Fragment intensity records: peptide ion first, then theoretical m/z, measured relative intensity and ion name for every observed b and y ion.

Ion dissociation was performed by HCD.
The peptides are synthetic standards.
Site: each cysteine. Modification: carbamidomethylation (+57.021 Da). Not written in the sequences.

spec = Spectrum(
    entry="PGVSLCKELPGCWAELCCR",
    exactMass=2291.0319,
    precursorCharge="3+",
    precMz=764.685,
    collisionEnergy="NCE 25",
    ms2=[(155.081, 33, "b2"), (175.119, 7, "y1"), (254.150, 19, "b3"), (335.150, 5, "y2"), (341.182, 8, "b4"), (436.221, 7, "b8++"), (454.266, 6, "b5"), (492.763, 10, "b9++"), (495.180, 20, "y3"), (497.715, 10, "y7++"), (541.289, 7, "b10++"), (577.731, 5, "y8++"), (608.264, 30, "y4"), (614.297, 11, "b6"), (649.815, 17, "b12++"), (654.768, 100, "y10++"), (711.310, 9, "y11++"), (737.307, 56, "y5"), (742.392, 10, "b7"), (742.855, 18, "b13++"), (778.373, 16, "b14++"), (808.344, 76, "y6"), (839.879, 6, "y13++"), (842.895, 16, "b15++"), (871.434, 11, "b8"), (899.437, 6, "b16++"), (919.894, 17, "y14++"), (976.436, 19, "y15++"), (984.518, 55, "b9"), (994.423, 33, "y7"), (1019.952, 40, "y16++"), (1069.486, 8, "y17++"), (1097.997, 27, "y18++"), (1138.593, 4, "b11"), (1211.475, 14, "y9"), (1298.623, 7, "b12"), (1308.528, 37, "y10"), (1421.612, 4, "y11")]
)

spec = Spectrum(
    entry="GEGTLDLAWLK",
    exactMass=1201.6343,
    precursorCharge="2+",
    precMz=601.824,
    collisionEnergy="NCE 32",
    ms2=[(147.113, 55, "y1"), (187.071, 100, "b2"), (244.093, 28, "b3"), (260.197, 77, "y2"), (345.140, 19, "b4"), (429.758, 4, "y7++"), (446.276, 72, "y3"), (458.225, 9, "b5"), (517.313, 46, "y4"), (573.251, 4, "b6"), (630.397, 42, "y5"), (686.336, 2, "b7"), (745.424, 97, "y6"), (757.373, 11, "b8"), (858.508, 64, "y7"), (943.452, 1, "b9"), (959.556, 14, "y8"), (1016.578, 69, "y9")]
)

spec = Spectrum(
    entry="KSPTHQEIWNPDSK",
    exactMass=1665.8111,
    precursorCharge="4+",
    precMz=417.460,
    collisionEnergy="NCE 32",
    ms2=[(147.113, 26, "y1"), (157.097, 2, "b3++"), (216.134, 25, "b2"), (223.616, 54, "y4++"), (234.145, 93, "y2"), (276.150, 5, "b5++"), (340.180, 16, "b6++"), (349.172, 29, "y3"), (373.677, 2, "y6++"), (404.701, 82, "b7++"), (446.225, 100, "y4"), (461.243, 26, "b8++"), (507.576, 2, "b13+++"), (551.294, 10, "b5"), (554.283, 4, "b9++"), (560.267, 11, "y5"), (611.304, 2, "b10++"), (679.352, 5, "b6"), (808.395, 23, "b7"), (921.479, 12, "b8")]
)

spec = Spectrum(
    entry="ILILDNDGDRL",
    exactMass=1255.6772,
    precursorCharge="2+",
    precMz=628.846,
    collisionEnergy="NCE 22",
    ms2=[(132.102, 1, "y1"), (227.175, 100, "b2"), (288.203, 3, "y2"), (340.259, 48, "b3"), (403.230, 2, "y3"), (453.344, 12, "b4"), (459.220, 3, "y8++"), (460.251, 8, "y4"), (515.762, 58, "y9++"), (563.299, 10, "b10++"), (568.370, 7, "b5"), (572.304, 12, "y10++"), (575.278, 6, "y5"), (682.413, 1, "b6"), (689.321, 17, "y6"), (797.440, 2, "b7"), (804.348, 60, "y7"), (917.432, 83, "y8"), (969.489, 1, "b9"), (1030.516, 80, "y9"), (1125.590, 1, "b10"), (1143.600, 7, "y10")]
)

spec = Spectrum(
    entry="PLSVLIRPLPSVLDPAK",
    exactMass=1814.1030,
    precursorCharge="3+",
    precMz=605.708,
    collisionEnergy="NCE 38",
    ms2=[(147.113, 26, "y1"), (211.144, 26, "b2"), (218.150, 19, "y2"), (298.176, 11, "b3"), (315.203, 100, "y3"), (390.261, 2, "b7++"), (397.245, 4, "b4"), (430.230, 8, "y4"), (438.787, 2, "b8++"), (495.329, 1, "b9++"), (510.329, 2, "b5"), (543.314, 4, "y5"), (642.382, 1, "y6"), (653.398, 3, "y12++"), (709.940, 6, "y13++"), (729.414, 1, "y7"), (759.474, 4, "y14++"), (779.514, 7, "b7"), (802.990, 26, "y15++"), (826.467, 5, "y8"), (859.532, 12, "y16++"), (876.567, 2, "b8"), (989.651, 3, "b9"), (1036.604, 4, "y10"), (1272.804, 2, "b12")]
)

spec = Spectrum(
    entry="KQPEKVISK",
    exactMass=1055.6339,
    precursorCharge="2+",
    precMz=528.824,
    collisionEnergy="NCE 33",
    ms2=[(147.113, 20, "y1"), (234.145, 14, "y2"), (257.161, 11, "b2"), (347.229, 6, "y3"), (400.747, 5, "y7++"), (446.297, 4, "y4"), (455.771, 8, "b8++"), (574.392, 5, "y5"), (800.488, 100, "y7"), (928.546, 5, "y8")]
)